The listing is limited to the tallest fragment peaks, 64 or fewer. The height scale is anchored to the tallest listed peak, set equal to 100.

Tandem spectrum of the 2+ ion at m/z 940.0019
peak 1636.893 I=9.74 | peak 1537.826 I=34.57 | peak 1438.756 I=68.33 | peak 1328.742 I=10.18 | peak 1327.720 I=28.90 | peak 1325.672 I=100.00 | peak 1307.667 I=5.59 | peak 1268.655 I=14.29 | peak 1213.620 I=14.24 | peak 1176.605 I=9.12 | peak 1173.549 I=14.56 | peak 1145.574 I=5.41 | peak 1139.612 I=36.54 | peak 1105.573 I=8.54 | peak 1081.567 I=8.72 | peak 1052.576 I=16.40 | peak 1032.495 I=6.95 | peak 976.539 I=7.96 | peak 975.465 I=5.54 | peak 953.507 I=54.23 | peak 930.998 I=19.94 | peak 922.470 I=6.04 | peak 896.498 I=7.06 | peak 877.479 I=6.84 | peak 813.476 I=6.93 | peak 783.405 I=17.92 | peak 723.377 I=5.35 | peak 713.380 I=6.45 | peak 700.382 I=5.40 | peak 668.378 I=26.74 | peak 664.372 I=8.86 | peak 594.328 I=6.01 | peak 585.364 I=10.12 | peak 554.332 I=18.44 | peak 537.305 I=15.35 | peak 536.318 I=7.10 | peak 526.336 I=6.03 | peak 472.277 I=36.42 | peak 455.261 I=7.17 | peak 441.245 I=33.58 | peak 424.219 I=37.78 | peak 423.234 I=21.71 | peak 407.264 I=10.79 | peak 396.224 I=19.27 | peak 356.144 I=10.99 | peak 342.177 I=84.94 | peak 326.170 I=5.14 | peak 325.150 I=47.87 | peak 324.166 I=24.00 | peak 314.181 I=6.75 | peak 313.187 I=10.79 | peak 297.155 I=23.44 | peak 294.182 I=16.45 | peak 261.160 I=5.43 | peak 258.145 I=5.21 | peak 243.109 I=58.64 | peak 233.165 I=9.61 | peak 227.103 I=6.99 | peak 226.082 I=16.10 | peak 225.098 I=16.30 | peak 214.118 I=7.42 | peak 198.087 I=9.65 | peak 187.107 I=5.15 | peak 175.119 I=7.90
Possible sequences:
1. QNVVLGESVGLDNFLFK 99%
PTMs: none; Chemical formula: C86H135N21O26; Monoisotopic mass: 1877.9887 Da; Precursor mass error: +0.3 ppm; Bonds covered: 14 of 16; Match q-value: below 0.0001; Observed mass: 1877.989 Da
Interpreted peaks:
m/z 294.182: y(2)
m/z 407.264: y(3)
m/z 668.378: y(5)
m/z 783.405: y(6)
m/z 896.498: y(7)
m/z 953.507: y(8)
m/z 1052.576: y(9)
m/z 1139.612: y(10)
m/z 1268.655: y(11)
m/z 1438.756: y(13)
m/z 1537.826: y(14)
m/z 1636.893: y(15)
m/z 243.109: b(2)
m/z 342.177: b(3)
m/z 441.245: b(4)
m/z 554.332: b(5)
m/z 1325.672: b(13)
m/z 225.098: b(2)-H2O
m/z 226.082: b(2)-NH3
m/z 324.166: b(3)-H2O
m/z 325.150: b(3)-NH3
m/z 423.234: b(4)-H2O
m/z 424.219: b(4)-NH3
m/z 536.318: b(5)-H2O
m/z 537.305: b(5)-NH3
m/z 594.328: b(6)-NH3
m/z 1307.667: b(13)-H2O
m/z 314.181: a(3)
m/z 526.336: a(5)
m/z 930.998: p-H2O^2
m/z 187.107: internal SV
m/z 214.118: internal NV
m/z 233.165: internal FL-CO
m/z 261.160: internal FL
m/z 313.187: internal NVV

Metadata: Species sampled: Aquifex aeolicus. The peptides come from proteins digested with trypsin. Spectra were acquired by HCD fragmentation; the instrument was Q Exactive.